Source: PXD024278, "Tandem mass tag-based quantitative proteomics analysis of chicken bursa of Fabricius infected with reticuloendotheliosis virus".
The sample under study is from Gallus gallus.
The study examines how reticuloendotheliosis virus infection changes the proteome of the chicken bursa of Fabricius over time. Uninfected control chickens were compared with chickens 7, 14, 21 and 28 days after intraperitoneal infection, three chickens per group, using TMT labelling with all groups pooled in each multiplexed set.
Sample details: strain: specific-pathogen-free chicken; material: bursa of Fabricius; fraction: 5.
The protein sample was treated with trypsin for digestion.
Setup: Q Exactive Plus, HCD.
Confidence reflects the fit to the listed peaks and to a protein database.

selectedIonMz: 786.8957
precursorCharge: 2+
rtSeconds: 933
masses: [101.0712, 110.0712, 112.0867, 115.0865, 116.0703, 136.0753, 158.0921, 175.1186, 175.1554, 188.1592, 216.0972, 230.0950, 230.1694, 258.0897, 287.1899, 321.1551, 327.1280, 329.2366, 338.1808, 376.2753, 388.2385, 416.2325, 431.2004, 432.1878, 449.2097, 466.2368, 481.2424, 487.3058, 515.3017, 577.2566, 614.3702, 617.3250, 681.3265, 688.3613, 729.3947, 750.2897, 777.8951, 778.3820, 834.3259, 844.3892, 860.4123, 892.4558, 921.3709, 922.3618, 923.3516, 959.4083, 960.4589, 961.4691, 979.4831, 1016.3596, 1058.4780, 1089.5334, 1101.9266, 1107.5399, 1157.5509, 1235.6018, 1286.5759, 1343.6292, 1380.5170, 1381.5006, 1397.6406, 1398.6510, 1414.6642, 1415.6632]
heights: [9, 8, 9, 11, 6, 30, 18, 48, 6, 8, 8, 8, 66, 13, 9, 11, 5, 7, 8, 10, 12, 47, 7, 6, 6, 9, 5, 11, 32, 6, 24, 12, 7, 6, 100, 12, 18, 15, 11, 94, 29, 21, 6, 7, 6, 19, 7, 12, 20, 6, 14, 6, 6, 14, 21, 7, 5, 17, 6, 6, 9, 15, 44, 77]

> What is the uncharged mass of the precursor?
In daltons, 1571.777, from (m/z − 1.00728) × 2.

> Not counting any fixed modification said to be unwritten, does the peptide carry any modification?
Yes, it carries a TMT 6/10/11-plex tag on the N-terminus.

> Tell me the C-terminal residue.
Arginine (R).

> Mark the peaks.
101.0712 Imm-Q | 112.0867 Imm-R-17 | 136.0753 Imm-Y | 158.0921 y1-17 | 175.1186 y1 | 216.0972 SQ internal | 230.1694 whole tag | 287.1899 b1 | 321.1551 y2-17 | 338.1808 y2 | 388.2385 a2 | 416.2325 b2 | 449.2097 y3-17 | 466.2368 y3 | 487.3058 a3 | 515.3017 b3 | 614.3702 b4 | 681.3265 y5 | 729.3947 b5 | 777.8951 parent-18^2+ | 778.3820 parent-17^2+ | 844.3892 y6 | 892.4558 b6 | 959.4083 y7 | 961.4691 b7-18 | 979.4831 b7 | 1058.4780 y8 | 1089.5334 b8-18 | 1107.5399 b8 | 1157.5509 y9 | 1235.6018 b9 | 1286.5759 y10 | 1398.6510 b10

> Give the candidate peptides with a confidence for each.
  (+229.16)-GEVVDYSQQYR, 99%

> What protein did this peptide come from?
Histone acetyltransferase (KAT6A, A0A8V0Z594), residues 299 to 309.

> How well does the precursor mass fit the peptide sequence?
Compared with the calculated m/z (786.8964), the error amounts to -0.9 ppm.

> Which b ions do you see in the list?
b1, b2, b3, b4, b5, b6, b7, b8, b9 and b10.

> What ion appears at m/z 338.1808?
The ion y2 gives the peak at m/z 338.1808; it corresponds to the last 2 residues (YR), charge 1+.